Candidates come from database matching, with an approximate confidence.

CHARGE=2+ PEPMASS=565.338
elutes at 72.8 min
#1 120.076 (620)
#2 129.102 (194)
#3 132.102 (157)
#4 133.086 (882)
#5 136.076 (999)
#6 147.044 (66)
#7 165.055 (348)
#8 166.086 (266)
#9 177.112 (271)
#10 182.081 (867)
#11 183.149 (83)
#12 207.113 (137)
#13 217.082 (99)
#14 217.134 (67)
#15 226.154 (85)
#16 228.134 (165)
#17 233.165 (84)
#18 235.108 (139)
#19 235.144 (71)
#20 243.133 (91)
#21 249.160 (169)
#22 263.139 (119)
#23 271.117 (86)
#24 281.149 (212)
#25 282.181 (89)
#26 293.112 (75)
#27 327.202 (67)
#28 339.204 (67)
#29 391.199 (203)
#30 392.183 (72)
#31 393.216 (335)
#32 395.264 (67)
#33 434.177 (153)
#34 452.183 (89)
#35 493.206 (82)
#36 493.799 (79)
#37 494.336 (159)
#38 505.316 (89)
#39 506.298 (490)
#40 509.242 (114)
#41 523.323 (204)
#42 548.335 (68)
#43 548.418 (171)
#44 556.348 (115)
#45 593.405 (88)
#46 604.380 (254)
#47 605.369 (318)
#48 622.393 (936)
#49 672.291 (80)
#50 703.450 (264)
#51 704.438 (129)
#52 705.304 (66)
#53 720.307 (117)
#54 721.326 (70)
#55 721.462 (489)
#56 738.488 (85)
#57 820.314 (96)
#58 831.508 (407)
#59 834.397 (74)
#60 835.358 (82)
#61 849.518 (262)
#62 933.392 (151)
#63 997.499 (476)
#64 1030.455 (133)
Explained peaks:
y1 +Y 182.081
y2 +V 281.149
b3 +QPL 339.204
b5 +AL 523.323
b6 +V 622.393
b7 +V 721.462
b8 +Q 849.518
y2-18 263.139
y3-18 391.199
y3-17 392.183
b4-17 393.216
b5-18 505.316
b5-17 506.298
b6-18 604.380
b6-17 605.369
b7-18 703.450
b7-17 704.438
b8-18 831.508
internal VQ 228.134
internal PLA 282.181
internal VVQ 327.202
internal PLAL 395.264
internal PLALV 494.336
internal PLALVV 593.405
Imm-Y 136.076
Candidate: QPLALVVQVY
Confidence: secure, 99%
Other possibilities: n/a
Chemical formula: C54H88N12O14
Backbone bonds with an ion: 6 of 9
Source protein: Programmed cell death protein 2-like (PDCD2L, Q9BRP1)
Location: 54-63
Taxon: Homo sapiens
Observed mass: 1128.661 Da

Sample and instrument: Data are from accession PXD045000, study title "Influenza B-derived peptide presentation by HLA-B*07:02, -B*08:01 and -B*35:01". Biological source: Homo sapiens. Conditions of this sample: strain: C1R.B*35:01; material: B-lymphoblastoid cells; genotype: transfected with HLA-B*35:01; treatment: uninfected; extract: HLA class I peptides immunopurified with W6/32 antibody; fraction: pool 9. Protease digestion: not performed. Measurements were performed with Q Exactive as the instrument.